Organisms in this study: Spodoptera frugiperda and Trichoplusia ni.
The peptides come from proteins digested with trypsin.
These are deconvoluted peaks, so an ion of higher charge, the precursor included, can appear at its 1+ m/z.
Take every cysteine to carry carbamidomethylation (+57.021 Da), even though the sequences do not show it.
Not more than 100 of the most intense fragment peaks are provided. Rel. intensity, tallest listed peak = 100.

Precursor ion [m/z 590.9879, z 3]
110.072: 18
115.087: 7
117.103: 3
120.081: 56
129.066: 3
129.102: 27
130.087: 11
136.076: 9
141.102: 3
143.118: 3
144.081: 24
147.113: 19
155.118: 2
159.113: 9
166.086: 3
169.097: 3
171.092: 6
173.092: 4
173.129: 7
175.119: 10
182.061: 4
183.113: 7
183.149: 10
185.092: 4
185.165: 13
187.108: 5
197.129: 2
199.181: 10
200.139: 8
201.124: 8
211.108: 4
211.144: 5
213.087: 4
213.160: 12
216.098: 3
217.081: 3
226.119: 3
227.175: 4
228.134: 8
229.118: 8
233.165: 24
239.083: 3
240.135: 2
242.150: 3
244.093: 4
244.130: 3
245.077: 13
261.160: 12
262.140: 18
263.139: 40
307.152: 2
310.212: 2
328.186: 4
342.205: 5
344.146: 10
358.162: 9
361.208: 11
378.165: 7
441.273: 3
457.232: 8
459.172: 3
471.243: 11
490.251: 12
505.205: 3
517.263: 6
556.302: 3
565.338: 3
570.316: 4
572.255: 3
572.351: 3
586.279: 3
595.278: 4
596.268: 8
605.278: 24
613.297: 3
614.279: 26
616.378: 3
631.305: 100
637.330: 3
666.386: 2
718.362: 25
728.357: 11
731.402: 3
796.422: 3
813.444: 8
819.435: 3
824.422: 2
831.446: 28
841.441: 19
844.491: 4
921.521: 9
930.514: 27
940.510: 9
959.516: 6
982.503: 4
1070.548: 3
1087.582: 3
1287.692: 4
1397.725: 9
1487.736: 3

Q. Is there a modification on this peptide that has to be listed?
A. No, nothing to report.

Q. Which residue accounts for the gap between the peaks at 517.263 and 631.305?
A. Observed difference: 114.042. Matching residue: asparagine (N). Residue mass: 114.043.

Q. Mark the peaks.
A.
- b6, 631.305
- y7, 831.446
- y8, 930.514
- y1-18, 129.102
- b6-17, 614.279
- y6, 718.362
- y5, 605.278
- b8, 841.441
- y1, 147.113
- y2, 262.140
- y4, 490.251
- y3, 361.208
- LIDE internal, 471.243
- y1-17, 130.087
- b7, 728.357
- DEV internal, 344.146
- IDE internal, 358.162
- b9, 940.510
- IDEV internal, 457.232
- a8, 813.444
- b5, 517.263
- LID internal, 342.205
- b6-18, 613.297
- DEVD internal, 459.172
- VLID internal, 441.273
- y2-18, 244.130
- PLV internal, 310.212
- b6-18^2+, 307.152
- b8-17, 824.422

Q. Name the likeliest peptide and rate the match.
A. KTGTENPLVLIDEVDK
Match probability: 99%

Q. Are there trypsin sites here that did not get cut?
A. Yes, 1; the enzyme did not cut after K1.

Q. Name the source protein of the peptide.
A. Lon protease homolog, mitochondrial (LOC118273902, A0A9R0DBQ1, Spodoptera frugiperda), residues 584 to 599; the same sequence is also encoded elsewhere (other genes: 1).

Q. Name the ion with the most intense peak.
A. The m/z 631.305 peak is b6, meaning the first 6 residues (KTGTEN), charge 1+.